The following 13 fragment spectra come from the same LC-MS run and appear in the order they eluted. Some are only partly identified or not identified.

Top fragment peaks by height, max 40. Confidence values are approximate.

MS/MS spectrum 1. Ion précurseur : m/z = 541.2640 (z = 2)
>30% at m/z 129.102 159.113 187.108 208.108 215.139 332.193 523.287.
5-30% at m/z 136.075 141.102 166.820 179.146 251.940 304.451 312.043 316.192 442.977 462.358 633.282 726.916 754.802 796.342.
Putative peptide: SVVYEGDGGAK 0.80
Peak annotations: 332.193 -> y4 | 633.282 -> y7 | 796.342 -> y8 | 187.108 -> b2 | 129.102 -> y1-18 | 159.113 -> a2 | 136.075 -> Imm-Y

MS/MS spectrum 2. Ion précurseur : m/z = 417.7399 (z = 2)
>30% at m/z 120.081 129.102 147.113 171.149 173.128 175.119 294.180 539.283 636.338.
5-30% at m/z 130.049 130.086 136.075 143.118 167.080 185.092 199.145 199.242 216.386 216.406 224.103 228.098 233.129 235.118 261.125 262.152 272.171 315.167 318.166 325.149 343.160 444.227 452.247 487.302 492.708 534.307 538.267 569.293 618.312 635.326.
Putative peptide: VVPSGTFK 0.99
Modified residues: none; Peptide ends: one end was not made by the enzyme; Order not shown by the fragments: G5-T6
Peak annotations: 147.113 -> y1 | 294.180 -> y2 | 452.247 -> y4 | 539.283 -> y5 | 636.338 -> y6 | 199.145 -> b2 | 129.102 -> y1-18 | 130.086 -> y1-17 | 618.312 -> y6-18 | 171.149 -> a2 | 167.080 -> internal-PS-18 | 185.092 -> internal-PS | 343.160 -> internal-PSGT | 120.081 -> Imm-F

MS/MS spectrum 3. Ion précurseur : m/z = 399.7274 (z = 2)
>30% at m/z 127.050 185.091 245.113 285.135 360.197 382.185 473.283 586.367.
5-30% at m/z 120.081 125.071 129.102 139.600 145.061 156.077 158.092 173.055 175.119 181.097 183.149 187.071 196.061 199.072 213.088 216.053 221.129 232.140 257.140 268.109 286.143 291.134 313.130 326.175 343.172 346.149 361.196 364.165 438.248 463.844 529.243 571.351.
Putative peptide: DPLLQGR 0.98
Modified residues: none; Peptide ends: one end was not made by the enzyme; Order not shown by the fragments: D1-P2
Peak annotations: 175.119 -> y1 | 232.140 -> y2 | 360.197 -> y3 | 473.283 -> y4 | 586.367 -> y5 | 213.088 -> b2 | 326.175 -> b3 | 158.092 -> y1-17 | 343.172 -> y3-17 | 185.091 -> a2

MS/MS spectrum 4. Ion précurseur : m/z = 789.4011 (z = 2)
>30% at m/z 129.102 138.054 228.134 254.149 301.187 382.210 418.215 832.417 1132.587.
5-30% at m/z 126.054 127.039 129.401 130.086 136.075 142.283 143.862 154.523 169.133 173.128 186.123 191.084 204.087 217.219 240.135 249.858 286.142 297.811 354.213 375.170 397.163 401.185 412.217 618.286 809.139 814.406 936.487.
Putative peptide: GGLM(ox)APVGGTYKEPGK 0.85
Modified residues: oxidation on M4; Peptide ends: one end was not made by the enzyme; Order not shown by the fragments: G1-L3, P6-V7, G8-E13, P14-K16
Peak annotations: 301.187 -> y3 | 936.487 -> y9 | 1132.587 -> y11 | 228.134 -> b3 | 375.170 -> b4 | 129.102 -> y1-18 | 130.086 -> y1-17 | 186.123 -> y2-18 | 412.217 -> y4-18 | 382.210 -> b5-64 | 254.149 -> internal-PVG | 136.075 -> Imm-Y

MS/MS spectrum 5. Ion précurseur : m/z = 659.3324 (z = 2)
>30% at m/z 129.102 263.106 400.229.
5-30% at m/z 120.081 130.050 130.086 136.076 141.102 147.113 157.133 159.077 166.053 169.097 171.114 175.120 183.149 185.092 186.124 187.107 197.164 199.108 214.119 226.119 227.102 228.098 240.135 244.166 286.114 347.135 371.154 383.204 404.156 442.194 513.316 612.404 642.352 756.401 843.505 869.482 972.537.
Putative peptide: GGNGYINEIPAGR 0.99
Modified residues: none; Peptide ends: one end was not made by the enzyme; Order not shown by the fragments: G1-G4, P10-G12
Peak annotations: 175.120 -> y1 | 400.229 -> y4 | 513.316 -> y5 | 642.352 -> y6 | 756.401 -> y7 | 869.482 -> y8 | 286.114 -> b4 | 383.204 -> y4-17 | 226.119 -> internal-PAG | 136.076 -> Imm-Y

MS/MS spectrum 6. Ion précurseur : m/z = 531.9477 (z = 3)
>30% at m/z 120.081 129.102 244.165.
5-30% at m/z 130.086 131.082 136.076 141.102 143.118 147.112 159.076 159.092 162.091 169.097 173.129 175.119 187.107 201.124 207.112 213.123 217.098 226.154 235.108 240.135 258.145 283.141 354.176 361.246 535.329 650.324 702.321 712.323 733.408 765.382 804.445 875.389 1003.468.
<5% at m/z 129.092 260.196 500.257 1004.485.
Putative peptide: FSLPANAKDDYKPK 0.90
Modified residues: none; Peptide ends: one end was not made by the enzyme; Order not shown by the fragments: F1-S2, L3-K8, Y11-K12
Peak annotations: 147.112 -> y1 | 244.165 -> y2 | 535.329 -> y4 | 765.382 -> y6 | 235.108 -> b2 | 129.102 -> y1-18 | 130.086 -> y1-17 | 226.154 -> y2-18 | 217.098 -> b2-18 | 207.112 -> a2 | 141.102 -> internal-PA-28 | 169.097 -> internal-PA | 173.129 -> internal-SL-28 | 201.124 -> internal-SL | 283.141 -> internal-PAN | 354.176 -> internal-PANA | 120.081 -> Imm-F | 136.076 -> Imm-Y

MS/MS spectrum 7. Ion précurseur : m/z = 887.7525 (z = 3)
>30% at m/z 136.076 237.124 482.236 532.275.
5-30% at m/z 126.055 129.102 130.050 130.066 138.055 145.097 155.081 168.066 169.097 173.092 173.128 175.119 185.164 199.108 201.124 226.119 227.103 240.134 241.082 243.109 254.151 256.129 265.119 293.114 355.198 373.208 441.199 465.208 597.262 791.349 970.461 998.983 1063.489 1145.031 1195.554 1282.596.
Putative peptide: ATVTYEGGQTSQRPSQPYIDYGSR 0.90
Modified residues: none; Peptide ends: one end was not made by the enzyme; Order not shown by the fragments: A1-T2, G7-R13, P14-Q16, P17-I19, Y21-S23
Peak annotations: 175.119 -> y1 | 482.236 -> y4 | 597.262 -> y5 | 970.461 -> y8 | 1282.596 -> y11 | 998.983 -> y18^2 | 1063.489 -> y19^2 | 1145.031 -> y20^2 | 1195.554 -> y21^2 | 173.092 -> b2 | 373.208 -> b4 | 465.208 -> y4-17 | 155.081 -> b2-18 | 254.151 -> b3-18 | 355.198 -> b4-18 | 145.097 -> a2 | 173.128 -> internal-TV-28 | 201.124 -> internal-TV | 226.119 -> internal-QP | 237.124 -> internal-TY-28 | 243.109 -> internal-GGQ | 265.119 -> internal-TY | 293.114 -> internal-YE | 136.076 -> Imm-Y

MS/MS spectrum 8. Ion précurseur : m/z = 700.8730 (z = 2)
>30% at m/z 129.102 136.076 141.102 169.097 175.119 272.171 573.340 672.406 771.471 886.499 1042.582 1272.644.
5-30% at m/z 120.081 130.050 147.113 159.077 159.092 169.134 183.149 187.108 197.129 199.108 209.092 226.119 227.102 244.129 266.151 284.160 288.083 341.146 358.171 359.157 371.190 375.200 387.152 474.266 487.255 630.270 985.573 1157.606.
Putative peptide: KDDGVDVVVVAER 0.99
Modified residues: none; Peptide ends: one end was not made by the enzyme; Order not shown by the fragments: A11-E12
Peak annotations: 175.119 -> y1 | 375.200 -> y3 | 474.266 -> y4 | 573.340 -> y5 | 672.406 -> y6 | 771.471 -> y7 | 886.499 -> y8 | 985.573 -> y9 | 1042.582 -> y10 | 1157.606 -> y11 | 1272.644 -> y12 | 244.129 -> b2 | 359.157 -> b3 | 630.270 -> b6 | 358.171 -> y3-17 | 226.119 -> b2-18 | 227.102 -> b2-17 | 341.146 -> b3-18 | 288.083 -> internal-DDG | 371.190 -> internal-GVDV | 387.152 -> internal-DDGV

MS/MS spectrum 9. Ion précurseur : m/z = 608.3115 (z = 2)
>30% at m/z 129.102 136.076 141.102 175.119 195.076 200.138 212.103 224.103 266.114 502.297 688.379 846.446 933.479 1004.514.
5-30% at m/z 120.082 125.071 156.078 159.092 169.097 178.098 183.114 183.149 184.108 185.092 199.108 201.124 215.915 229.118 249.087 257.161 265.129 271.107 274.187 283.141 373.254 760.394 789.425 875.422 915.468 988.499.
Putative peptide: NPASGTWEVVR 0.99
Modified residues: none; Peptide ends: one end was not made by the enzyme; Order not shown by the fragments: N1-P2
Peak annotations: 175.119 -> y1 | 274.187 -> y2 | 373.254 -> y3 | 502.297 -> y4 | 688.379 -> y5 | 789.425 -> y6 | 846.446 -> y7 | 933.479 -> y8 | 1004.514 -> y9 | 212.103 -> b2 | 283.141 -> b3 | 257.161 -> y2-17 | 915.468 -> y8-18 | 195.076 -> b2-17 | 265.129 -> b3-18 | 266.114 -> b3-17 | 184.108 -> a2 | 141.102 -> internal-PA-28 | 169.097 -> internal-PA | 201.124 -> internal-EV-28 | 229.118 -> internal-EV | 159.092 -> Imm-W

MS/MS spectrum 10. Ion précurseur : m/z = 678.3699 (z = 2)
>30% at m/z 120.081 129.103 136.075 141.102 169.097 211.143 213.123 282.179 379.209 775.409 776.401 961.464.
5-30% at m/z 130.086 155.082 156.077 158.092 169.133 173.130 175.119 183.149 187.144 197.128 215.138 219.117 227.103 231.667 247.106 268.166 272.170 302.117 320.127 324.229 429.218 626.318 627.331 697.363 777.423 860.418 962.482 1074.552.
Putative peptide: APLITYAPAGPER 0.99
Modified residues: none; Peptide ends: one end was not made by the enzyme; Order not shown by the fragments: A1-P2, P8-E12
Peak annotations: 175.119 -> y1 | 626.318 -> y6 | 697.363 -> y7 | 860.418 -> y8 | 961.464 -> y9 | 1074.552 -> y10 | 169.097 -> b2 | 282.179 -> b3 | 158.092 -> y1-17 | 141.102 -> a2 | 324.229 -> internal-PLI | 136.075 -> Imm-Y

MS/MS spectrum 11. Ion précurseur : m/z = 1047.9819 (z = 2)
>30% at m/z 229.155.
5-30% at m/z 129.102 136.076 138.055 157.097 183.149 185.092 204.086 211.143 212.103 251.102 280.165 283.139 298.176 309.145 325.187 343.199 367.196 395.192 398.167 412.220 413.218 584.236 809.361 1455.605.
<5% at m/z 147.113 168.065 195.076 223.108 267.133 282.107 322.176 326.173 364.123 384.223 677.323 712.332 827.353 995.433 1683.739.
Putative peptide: SPLNPDADGQKDYSYTNPL 0.90
Modified residues: none; Peptide ends: one end was not made by the enzyme; Order not shown by the fragments: S1-P2, P5-Q10, K11-T16, P18-L19
Peak annotations: 229.155 -> y2 | 343.199 -> y3 | 1683.739 -> y15 | 185.092 -> b2 | 298.176 -> b3 | 412.220 -> b4 | 995.433 -> b10 | 211.143 -> y2-18 | 325.187 -> y3-18 | 326.173 -> y3-17 | 280.165 -> b3-18 | 395.192 -> b4-17 | 677.323 -> b7-18 | 157.097 -> a2 | 384.223 -> a4 | 212.103 -> internal-NP | 223.108 -> internal-YS-28 | 251.102 -> internal-YS | 398.167 -> internal-NPDA | 136.076 -> Imm-Y

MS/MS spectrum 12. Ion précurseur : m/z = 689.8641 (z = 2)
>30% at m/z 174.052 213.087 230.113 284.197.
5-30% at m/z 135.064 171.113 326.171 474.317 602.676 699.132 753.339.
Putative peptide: GLLIPDLSQPDPN 0.85
Modified residues: none; Peptide ends: one end was not made by the enzyme; Order not shown by the fragments: G1-L2, I4-D11, P12-N13
Peak annotations: 230.113 -> y2 | 171.113 -> b2 | 284.197 -> b3 | 213.087 -> y2-17 | 753.339 -> y7-17 | 326.171 -> internal-IPD

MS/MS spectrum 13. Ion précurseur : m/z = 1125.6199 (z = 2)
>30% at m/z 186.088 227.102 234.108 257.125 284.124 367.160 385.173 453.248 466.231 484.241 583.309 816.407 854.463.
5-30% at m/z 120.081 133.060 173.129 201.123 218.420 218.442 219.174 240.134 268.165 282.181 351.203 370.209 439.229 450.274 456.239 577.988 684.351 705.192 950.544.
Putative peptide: NAALTVGNILPLASVPEGTVVTN 0.90
Modified residues: none; Peptide ends: one end was not made by the enzyme; Order not shown by the fragments: N1-A2, T5-I9, L10-V15, P16-V21
Peak annotations: 133.060 -> y1 | 234.108 -> y2 | 816.407 -> y8 | 186.088 -> b2 | 257.125 -> b3 | 370.209 -> b4 | 854.463 -> b9 | 453.248 -> b5-18 | 950.544 -> b10-17 | 282.181 -> internal-PLA | 284.124 -> internal-PEG | 385.173 -> internal-PEGT | 484.241 -> internal-PEGTV | 583.309 -> internal-PEGTVV

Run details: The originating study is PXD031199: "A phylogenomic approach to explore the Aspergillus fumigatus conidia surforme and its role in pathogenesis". The digest was prepared with trypsin. The peptides were measured on Q Exactive HF.